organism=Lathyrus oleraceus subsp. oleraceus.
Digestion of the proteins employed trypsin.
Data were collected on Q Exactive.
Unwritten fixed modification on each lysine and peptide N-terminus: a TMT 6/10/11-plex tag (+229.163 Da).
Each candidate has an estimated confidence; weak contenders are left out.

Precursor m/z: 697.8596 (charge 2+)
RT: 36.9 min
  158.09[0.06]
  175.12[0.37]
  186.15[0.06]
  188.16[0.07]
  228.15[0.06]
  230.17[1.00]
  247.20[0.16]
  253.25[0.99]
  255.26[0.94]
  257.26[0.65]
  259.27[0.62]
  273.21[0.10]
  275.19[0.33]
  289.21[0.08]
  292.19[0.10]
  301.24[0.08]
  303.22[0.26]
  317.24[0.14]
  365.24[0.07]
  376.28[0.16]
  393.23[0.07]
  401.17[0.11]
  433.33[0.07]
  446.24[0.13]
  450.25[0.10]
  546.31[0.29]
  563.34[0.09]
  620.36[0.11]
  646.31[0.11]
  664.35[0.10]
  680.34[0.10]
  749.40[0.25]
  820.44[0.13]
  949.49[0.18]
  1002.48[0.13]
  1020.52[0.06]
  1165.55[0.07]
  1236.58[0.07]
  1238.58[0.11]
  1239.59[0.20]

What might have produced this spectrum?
{"YGLGEAEAAER": "99%"}

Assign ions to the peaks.
ion	m/z
y1-NH3	158.09
y1	175.12
whole tag	230.17
a1	365.24
b1	393.23
int. EAEA	401.17
y4	446.24
b2	450.25
b3	563.34
b4	620.36
y6	646.31
b5	749.40
b6	820.44
b7	949.49
y10	1002.48
b8	1020.52